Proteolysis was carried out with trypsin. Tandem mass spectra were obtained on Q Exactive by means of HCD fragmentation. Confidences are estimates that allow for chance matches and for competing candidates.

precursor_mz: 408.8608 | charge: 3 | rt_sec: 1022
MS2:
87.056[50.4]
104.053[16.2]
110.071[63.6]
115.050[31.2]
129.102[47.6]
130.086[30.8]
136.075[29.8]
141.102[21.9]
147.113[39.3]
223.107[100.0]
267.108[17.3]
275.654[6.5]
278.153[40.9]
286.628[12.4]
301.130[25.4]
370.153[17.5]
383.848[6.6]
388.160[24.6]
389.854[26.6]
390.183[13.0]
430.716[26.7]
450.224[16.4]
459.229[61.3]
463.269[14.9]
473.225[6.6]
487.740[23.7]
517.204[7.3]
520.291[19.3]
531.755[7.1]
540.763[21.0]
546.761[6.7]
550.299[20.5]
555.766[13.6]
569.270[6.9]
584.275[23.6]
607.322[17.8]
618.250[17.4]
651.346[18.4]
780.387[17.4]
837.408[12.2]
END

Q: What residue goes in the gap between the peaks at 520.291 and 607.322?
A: The spacing comes out at 87.031. That corresponds to serine (S), residue mass 87.032.

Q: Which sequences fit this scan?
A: SYHETSK(+114.04)MK (0.99)

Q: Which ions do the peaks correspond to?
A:
y1 147.113
y2 278.153
y3 520.291
y4 607.322
y6 837.408
y7++ 487.740
y8++ 569.270
b3 388.160
b4 517.204
b5 618.250
y1-H2O 129.102
y1-NH3 130.086
b3-H2O 370.153
a2 223.107
int. HE 267.108
int. YH 301.130
imm(M) 104.053
imm(H) 110.071
imm(Y) 136.075

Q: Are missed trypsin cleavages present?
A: Missed sites: 0.

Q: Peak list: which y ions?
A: y1, y2, y3, y4, y6, y7 and y8.

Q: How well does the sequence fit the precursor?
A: The deviation from the calculated m/z of 408.8608 is +0.1 ppm.